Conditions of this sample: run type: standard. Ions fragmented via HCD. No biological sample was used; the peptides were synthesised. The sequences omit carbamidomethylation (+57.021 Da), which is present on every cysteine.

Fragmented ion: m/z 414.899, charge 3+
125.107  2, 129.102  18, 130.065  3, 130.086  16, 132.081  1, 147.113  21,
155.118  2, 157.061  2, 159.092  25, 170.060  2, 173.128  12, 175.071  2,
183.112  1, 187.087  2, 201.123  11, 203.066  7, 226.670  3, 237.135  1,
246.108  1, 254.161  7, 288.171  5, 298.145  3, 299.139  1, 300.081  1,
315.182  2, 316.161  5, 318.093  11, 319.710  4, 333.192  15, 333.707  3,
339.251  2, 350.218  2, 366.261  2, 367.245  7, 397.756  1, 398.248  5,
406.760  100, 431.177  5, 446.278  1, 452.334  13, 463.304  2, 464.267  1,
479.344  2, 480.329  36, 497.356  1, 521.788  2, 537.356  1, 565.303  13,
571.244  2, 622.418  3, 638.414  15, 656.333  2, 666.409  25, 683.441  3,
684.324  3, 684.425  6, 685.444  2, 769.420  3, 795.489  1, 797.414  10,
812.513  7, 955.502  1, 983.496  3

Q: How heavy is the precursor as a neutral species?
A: First m/z − 1.00728, then × 3: 1241.675 Da.

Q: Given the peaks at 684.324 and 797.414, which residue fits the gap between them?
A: Peak-to-peak difference 113.090; matches leucine or isoleucine (L/I), residue mass 113.084.

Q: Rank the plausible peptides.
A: LSDDPRIIWK [0.99]

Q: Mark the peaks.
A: {"129.102": "y1-H2O", "130.086": "y1-NH3", "147.113": "y1", "159.092": "immonium W", "173.128": "a2", "175.071": "SD-CO internal", "183.112": "b2-H2O", "201.123": "b2", "203.066": "SD internal", "254.161": "PR internal", "300.081": "SDD-H2O internal", "315.182": "y2-H2O", "318.093": "SDD internal", "333.192": "y2", "367.245": "PRI internal", "398.248": "y6-NH3++", "406.760": "y6++", "431.177": "b4", "446.278": "y3", "480.329": "PRII internal", "521.788": "y8++", "565.303": "y9++", "656.333": "a6", "666.409": "PRIIW internal", "684.324": "b6", "769.420": "a7", "795.489": "y6-NH3", "797.414": "b7", "812.513": "y6"}

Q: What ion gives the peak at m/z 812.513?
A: What appears at m/z 812.513 is y6, namely the last 6 residues (PRIIWK), charge 1+.

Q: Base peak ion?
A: The identity of the m/z 406.760 peak is y6++: the last 6 residues (PRIIWK), charge 2+.

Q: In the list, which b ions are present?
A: b2, b4, b6 and b7.

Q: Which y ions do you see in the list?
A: y1, y2, y3, y6, y8 and y9.